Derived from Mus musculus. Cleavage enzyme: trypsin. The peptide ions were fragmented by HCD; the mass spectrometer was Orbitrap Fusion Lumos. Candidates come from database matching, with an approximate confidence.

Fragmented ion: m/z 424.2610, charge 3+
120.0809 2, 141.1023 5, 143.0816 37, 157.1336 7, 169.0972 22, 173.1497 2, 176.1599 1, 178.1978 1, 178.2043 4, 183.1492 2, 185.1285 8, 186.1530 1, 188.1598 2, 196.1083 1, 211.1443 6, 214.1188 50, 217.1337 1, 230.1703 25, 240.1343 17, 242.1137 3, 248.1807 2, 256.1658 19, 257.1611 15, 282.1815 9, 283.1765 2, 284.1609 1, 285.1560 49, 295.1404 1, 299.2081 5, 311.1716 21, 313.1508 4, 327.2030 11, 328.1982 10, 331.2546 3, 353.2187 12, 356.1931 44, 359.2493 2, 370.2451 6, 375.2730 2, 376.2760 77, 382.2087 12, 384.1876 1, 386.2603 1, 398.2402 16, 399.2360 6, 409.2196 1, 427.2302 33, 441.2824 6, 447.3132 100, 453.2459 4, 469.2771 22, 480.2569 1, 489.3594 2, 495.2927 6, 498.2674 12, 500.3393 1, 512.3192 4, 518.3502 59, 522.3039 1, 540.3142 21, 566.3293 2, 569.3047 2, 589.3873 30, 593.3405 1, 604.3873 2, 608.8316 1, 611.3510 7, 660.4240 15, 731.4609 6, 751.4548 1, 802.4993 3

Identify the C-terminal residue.
The residue is lysine (K).

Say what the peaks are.
y1: 376.2760
y2: 447.3132
y3: 518.3502
y4: 589.3873
y5: 660.4240
y6: 731.4609
y7: 802.4993
b2: 143.0816
b3: 256.1658
b4: 327.2030
b5: 398.2402
b6: 469.2771
b7: 540.3142
b8: 611.3510
y1-17: 359.2493
y3-18: 500.3393
b7-18: 522.3039
b8-18: 593.3405
a4: 299.2081
a5: 370.2451
a6: 441.2824
a7: 512.3192
int. AI-28: 157.1336
int. AI: 185.1285
int. AAA: 214.1188
int. AAAA: 285.1560
cleaved tag: 230.1703

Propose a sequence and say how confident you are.
AAIAAAAAAAAAK(tmt), confident, 99%

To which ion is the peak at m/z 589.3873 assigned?
The ion y4 accounts for m/z 589.3873: the last 4 residues (AAAK), charge 1+.

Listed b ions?
b2, b3, b4, b5, b6, b7 and b8.

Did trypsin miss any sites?
No, none.